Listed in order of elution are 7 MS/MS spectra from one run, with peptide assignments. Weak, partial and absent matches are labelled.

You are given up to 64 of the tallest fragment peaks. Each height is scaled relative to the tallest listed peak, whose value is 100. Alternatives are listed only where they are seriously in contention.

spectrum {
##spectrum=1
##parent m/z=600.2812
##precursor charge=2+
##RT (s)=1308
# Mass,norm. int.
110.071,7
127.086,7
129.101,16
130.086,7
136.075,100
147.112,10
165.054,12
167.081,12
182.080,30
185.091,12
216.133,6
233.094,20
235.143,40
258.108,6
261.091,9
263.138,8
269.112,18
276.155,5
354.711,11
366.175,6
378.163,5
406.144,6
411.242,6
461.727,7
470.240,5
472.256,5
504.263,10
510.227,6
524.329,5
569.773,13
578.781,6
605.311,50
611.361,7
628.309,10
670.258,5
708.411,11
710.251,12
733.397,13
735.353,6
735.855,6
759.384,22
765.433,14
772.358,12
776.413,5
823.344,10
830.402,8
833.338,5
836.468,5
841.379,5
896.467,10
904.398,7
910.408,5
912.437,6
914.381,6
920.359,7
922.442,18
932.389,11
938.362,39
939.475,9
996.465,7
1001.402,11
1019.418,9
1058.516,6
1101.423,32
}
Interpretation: EMYK(+43.01)TDLEK - fairly confident, 90%
Annotated peaks: 147.11 is y1; 276.16 is y2; 504.26 is y4; 605.31 is y5; 776.41 is y6; 939.48 is y7; 470.24 is y7^2+; 261.09 is b2; 129.10 is y1-H2O; 130.09 is y1-NH3; 759.38 is y6-NH3; 922.44 is y7-NH3; 461.73 is y7-NH3^2+; 406.14 is b3-H2O; 233.09 is a2; 136.08 is imm Y

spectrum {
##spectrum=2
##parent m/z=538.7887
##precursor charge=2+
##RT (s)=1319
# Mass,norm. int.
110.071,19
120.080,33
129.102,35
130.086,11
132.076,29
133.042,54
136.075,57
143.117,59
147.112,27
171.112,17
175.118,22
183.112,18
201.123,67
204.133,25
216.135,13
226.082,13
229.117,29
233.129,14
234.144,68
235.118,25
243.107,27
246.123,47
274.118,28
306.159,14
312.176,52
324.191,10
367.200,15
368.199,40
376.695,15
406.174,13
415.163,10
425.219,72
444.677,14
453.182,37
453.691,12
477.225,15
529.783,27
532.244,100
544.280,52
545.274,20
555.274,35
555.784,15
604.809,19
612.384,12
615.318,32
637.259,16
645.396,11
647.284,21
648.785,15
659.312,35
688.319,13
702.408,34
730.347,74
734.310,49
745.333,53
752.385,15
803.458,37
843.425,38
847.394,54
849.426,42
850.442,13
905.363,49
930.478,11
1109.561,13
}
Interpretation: not identified

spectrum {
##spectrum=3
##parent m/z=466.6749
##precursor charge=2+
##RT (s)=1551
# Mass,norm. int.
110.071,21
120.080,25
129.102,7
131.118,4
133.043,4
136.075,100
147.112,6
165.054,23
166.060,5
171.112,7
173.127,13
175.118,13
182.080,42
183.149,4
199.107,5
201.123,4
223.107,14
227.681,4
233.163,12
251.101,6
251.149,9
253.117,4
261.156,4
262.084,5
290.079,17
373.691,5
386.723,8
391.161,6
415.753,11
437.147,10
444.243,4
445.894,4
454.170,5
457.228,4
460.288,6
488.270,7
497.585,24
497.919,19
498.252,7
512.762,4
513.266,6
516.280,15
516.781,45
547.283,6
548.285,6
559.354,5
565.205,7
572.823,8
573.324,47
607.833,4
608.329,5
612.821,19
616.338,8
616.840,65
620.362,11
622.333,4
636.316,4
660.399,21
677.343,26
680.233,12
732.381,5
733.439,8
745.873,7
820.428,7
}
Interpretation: C(+57.02)EFQDAY - tentative, 55%
Annotated peaks: 182.08 is y1; 253.12 is y2; 290.08 is b2; 437.15 is b3; 565.21 is b4; 680.23 is b5; 133.04 is a1; 262.08 is a2; 391.16 is int. FQD; 120.08 is imm F; 136.08 is imm Y

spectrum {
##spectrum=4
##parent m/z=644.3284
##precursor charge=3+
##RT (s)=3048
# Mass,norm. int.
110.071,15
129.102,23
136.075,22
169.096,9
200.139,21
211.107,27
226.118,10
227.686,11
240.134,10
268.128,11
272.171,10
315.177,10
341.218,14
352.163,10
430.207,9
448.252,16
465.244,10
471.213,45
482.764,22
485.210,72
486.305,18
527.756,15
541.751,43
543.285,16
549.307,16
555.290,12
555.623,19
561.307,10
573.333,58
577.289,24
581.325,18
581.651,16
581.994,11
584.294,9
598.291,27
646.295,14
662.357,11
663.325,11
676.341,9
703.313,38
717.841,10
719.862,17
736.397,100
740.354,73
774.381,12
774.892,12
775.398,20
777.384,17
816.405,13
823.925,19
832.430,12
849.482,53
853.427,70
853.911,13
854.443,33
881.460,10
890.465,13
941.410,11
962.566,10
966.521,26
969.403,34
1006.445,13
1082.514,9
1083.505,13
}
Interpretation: LN(-17.03)GPQDHSHLLYSTIPR - leaning, 70%
Annotated peaks: 272.17 is y2; 486.31 is y4; 573.33 is y5; 736.40 is y6; 849.48 is y7; 962.57 is y8; 662.36 is y11^2+; 719.86 is y12^2+; 832.43 is y14^2+; 555.29 is y14^3+; 211.11 is b2; 268.13 is b3; 969.40 is b9; 485.21 is b9^2+; 1082.51 is b10; 541.75 is b10^2+; 598.29 is b11^2+; 774.89 is y13-H2O^2+; 775.40 is y13-NH3^2+; 823.93 is y14-NH3^2+; 240.13 is a3; 226.12 is int. PQ; 110.07 is imm H; 136.08 is imm Y; 555.62 is y14^3+ M+1

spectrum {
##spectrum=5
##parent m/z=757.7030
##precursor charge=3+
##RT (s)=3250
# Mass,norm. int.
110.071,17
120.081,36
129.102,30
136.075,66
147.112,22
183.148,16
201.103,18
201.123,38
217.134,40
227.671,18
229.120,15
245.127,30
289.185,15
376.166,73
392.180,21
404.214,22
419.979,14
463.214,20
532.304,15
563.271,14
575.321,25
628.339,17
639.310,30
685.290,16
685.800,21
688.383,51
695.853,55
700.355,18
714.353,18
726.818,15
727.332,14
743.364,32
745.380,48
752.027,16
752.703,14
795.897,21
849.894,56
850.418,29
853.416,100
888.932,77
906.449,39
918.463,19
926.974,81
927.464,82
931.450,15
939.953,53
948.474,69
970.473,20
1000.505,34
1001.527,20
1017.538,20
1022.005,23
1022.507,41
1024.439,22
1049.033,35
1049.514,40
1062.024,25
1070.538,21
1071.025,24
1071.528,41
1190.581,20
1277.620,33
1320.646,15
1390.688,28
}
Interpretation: MPFPVNHGASSEDTLLK(+43.01)DAAK - tentative, 45%
Annotated peaks: 147.11 is y1; 289.19 is y3; 404.21 is y4; 575.32 is y5; 1017.54 is y9; 1320.65 is y12; 850.42 is y16^2+; 948.47 is y18^2+; 1022.01 is y19^2+; 1070.54 is y20^2+; 376.17 is b3; 563.27 is b11^2+; 685.29 is b13^2+; 129.10 is y1-H2O; 201.12 is y2-NH3; 939.95 is y18-NH3^2+; 1062.02 is y20-NH3^2+; 726.82 is b14-H2O^2+; 201.10 is a2; 752.03 is p-NH3^3+; 110.07 is imm H; 120.08 is imm F; 1022.51 is y19^2+ M+1

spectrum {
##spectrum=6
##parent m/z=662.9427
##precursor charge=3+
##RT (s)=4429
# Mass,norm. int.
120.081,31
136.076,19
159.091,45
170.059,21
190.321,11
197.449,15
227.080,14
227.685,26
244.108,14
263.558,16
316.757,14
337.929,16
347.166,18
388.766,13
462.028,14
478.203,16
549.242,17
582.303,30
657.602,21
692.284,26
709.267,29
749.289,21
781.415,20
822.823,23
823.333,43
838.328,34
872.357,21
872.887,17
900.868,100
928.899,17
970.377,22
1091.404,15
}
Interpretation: WGVFDEYNEDQPFYR with a sodium ion in place of a proton (+21.982 Da) (unlocalised) - tentative, 40%
Annotated peaks: 582.30 is y4; 749.29 is y11^2+; 822.82 is y12^2+; 872.36 is y13^2+; 900.87 is y14^2+; 244.11 is b2; 347.17 is y5-NH3^2+; 120.08 is imm F; 136.08 is imm Y; 159.09 is imm W

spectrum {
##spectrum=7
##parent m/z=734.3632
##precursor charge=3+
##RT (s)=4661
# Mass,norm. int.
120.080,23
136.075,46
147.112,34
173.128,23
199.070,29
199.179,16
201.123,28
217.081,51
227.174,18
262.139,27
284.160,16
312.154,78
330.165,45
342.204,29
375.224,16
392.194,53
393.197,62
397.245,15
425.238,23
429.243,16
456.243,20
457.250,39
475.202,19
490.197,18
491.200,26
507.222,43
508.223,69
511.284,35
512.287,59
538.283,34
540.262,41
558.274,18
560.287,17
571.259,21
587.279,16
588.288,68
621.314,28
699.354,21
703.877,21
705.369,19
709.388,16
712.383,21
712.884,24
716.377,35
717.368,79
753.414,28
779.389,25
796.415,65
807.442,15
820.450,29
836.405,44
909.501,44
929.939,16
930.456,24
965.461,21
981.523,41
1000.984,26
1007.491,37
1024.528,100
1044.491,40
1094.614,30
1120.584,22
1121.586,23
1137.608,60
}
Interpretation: LSAASTWLEDEGVGATTVMLK with a sodium ion in place of a proton (+21.982 Da); the site is not settled - tentative, 40%
Annotated peaks: 147.11 is y1; 820.45 is y8; 929.94 is y17^2+; 965.46 is y18^2+; 1000.98 is y19^2+; 1044.49 is y20^2+; 201.12 is b2; 717.37 is b7; 699.35 is b7-H2O; 173.13 is a2

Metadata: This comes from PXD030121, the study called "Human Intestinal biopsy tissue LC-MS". The sample was sourced from Homo sapiens. The sample: material: colon biopsy tissue; clinical group: severe ulcerative colitis; treatment: none (no infliximab history). The enzyme used for digestion was trypsin. Fragmentation by HCD; spectra measured on Orbitrap Exploris 480.